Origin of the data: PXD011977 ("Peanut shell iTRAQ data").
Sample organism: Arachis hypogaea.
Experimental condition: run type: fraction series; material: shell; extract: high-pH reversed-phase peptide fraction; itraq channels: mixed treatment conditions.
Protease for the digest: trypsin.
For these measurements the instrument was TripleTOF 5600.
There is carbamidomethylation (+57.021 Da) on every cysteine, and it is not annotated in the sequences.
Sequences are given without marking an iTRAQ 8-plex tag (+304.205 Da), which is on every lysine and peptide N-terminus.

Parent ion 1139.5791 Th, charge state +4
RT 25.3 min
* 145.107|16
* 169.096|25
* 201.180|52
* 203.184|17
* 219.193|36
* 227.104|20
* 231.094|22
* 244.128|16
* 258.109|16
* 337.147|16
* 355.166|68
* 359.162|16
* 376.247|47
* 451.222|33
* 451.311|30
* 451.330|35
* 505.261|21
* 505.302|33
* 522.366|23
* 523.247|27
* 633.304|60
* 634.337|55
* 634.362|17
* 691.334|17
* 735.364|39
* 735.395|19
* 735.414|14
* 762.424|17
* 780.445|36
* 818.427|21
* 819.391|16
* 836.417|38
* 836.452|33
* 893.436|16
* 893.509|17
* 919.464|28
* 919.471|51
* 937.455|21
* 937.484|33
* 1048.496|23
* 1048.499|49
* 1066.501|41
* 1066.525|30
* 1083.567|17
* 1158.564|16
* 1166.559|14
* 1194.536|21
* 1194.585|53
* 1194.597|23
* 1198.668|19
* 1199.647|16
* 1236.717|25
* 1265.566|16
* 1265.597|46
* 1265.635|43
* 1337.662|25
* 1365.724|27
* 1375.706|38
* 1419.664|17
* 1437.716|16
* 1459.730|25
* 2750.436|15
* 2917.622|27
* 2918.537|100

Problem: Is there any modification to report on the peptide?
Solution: Negative.

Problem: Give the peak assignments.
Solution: y1 +K 451.31, y2 +A 522.37, y4 +EE 780.45, y5 +I 893.51, y8 +ETI 1236.72, y9 +E 1365.72, y16 2+ 1198.67, y19 +PEQ 2750.44, y19 2+ 1375.71, y21 +PA 2918.54, y21 2+ 1459.73, b1 +A 376.25, b2 +E 505.30, b3 +E 634.34, b4 +T 735.40, b5 +T 836.42, b6 +T 937.48, b7 +E 1066.53, b8 +Q 1194.59, b9 +A 1265.64, b11 +AT 1437.72, y3-NH3 634.36, y4-H2O 762.42, b5-H2O 818.43, b6-H2O 919.46, b7-H2O 1048.50, b11-H2O 1419.66, int(AP) 169.10, int(PE) 227.10, int(ET) 231.09, int(AAT) 244.13, int(EQ) 258.11, int(PEQ-H2O) 337.15, int(PEQ) 355.17, int(TEQ) 359.16, int(PAPEQ) 523.25

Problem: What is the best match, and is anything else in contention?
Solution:
1) AEETTTEQAATEAPAPEQPATEEAKEETIIEEAK	99%

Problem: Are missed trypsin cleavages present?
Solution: 1 in total, after K25.

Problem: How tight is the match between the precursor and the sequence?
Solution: Theoretical m/z 1139.5852; mass error -5.3 ppm.

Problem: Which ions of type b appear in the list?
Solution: b1, b2, b3, b4, b5, b6, b7, b8, b9 and b11.

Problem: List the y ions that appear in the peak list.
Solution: y1, y2, y4, y5, y8, y9, y16, y19 and y21.